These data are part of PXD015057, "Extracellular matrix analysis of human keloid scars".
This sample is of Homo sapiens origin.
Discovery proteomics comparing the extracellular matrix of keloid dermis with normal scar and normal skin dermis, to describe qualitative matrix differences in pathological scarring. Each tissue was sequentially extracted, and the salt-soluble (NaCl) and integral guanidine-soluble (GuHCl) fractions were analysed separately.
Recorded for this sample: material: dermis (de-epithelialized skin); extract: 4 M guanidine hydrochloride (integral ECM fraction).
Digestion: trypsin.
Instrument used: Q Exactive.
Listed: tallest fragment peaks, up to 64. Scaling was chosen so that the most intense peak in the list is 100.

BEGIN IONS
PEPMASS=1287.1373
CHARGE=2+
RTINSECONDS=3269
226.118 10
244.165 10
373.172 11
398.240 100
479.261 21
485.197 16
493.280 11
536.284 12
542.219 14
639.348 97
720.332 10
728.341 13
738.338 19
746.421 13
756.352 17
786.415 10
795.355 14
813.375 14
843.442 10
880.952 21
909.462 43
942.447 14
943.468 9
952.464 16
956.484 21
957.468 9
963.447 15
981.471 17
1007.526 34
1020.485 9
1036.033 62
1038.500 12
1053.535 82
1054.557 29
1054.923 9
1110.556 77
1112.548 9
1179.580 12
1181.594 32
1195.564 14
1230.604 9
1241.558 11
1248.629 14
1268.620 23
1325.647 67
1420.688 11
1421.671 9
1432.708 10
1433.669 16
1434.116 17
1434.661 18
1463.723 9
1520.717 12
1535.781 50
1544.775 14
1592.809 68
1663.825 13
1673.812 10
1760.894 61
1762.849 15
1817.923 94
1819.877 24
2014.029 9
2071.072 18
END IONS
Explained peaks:
244.165: y2
398.240: y4
639.348: y7
786.415: y8
843.442: y9
956.484: y10
1053.535: y11
1110.556: y12
1181.594: y13
1268.620: y14
1325.647: y15
1535.781: y17
1592.809: y18
1663.825: y19
1760.894: y20
880.952: y20 2+
1817.923: y21
909.462: y21 2+
2014.029: y23
1007.526: y23 2+
2071.072: y24
1036.033: y24 2+
756.352: b9
813.375: b10
981.471: b12
1038.500: b13
1248.629: b15
1463.723: b18
1520.717: b19
485.197: b6-H2O
542.219: b7-H2O
738.338: b9-H2O
795.355: b10-H2O
963.447: b12-H2O
1020.485: b13-H2O
1230.604: b15-H2O
226.118: internal-GPA
479.261: internal-PVGPAG
493.280: internal-PAGPIG
Putative peptide: GSDGSVGPVGPAGPIGSAGPP(+15.99)GFP(+15.99)GAPGPK
ID confidence: 75%